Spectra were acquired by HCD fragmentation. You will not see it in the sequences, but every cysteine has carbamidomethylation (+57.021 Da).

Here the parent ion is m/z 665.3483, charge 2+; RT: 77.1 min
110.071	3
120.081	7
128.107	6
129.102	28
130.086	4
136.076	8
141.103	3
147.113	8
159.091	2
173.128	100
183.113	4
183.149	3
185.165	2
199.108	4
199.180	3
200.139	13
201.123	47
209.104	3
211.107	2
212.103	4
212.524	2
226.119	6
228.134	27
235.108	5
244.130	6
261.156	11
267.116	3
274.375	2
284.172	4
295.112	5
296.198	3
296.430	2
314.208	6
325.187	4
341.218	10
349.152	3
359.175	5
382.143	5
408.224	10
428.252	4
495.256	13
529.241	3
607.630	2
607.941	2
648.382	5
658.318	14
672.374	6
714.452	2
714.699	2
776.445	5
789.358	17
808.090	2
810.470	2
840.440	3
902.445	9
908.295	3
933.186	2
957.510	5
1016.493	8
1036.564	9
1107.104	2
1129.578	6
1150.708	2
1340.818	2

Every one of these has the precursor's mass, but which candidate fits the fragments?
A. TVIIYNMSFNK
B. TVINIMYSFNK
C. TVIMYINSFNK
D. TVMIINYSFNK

TVINIMYSFNK, choice B.

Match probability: 0.99
Peak identities: y1 +K = 147.113, y2 +N = 261.156, y3 +F = 408.224, y4 +S = 495.256, y5 +Y = 658.318, y6 +M = 789.358, y7 +I = 902.445, y8 +N = 1016.493, y9 +I = 1129.578, b2 +TV = 201.123, b3 +I = 314.208, b4 +N = 428.252, b6 +IM = 672.374, y1-H2O = 129.102, y1-NH3 = 130.086, y2-NH3 = 244.130, b2-H2O = 183.113, b3-H2O = 296.198, a2 = 173.128, IN-CO internal = 200.139, IN internal = 228.134, SF internal = 235.108, MY-CO internal = 267.116, MY internal = 295.112, INI internal = 341.218, SFN internal = 349.152, NIM internal = 359.175, MYS internal = 382.143, Imm-F = 120.081, Imm-Y = 136.076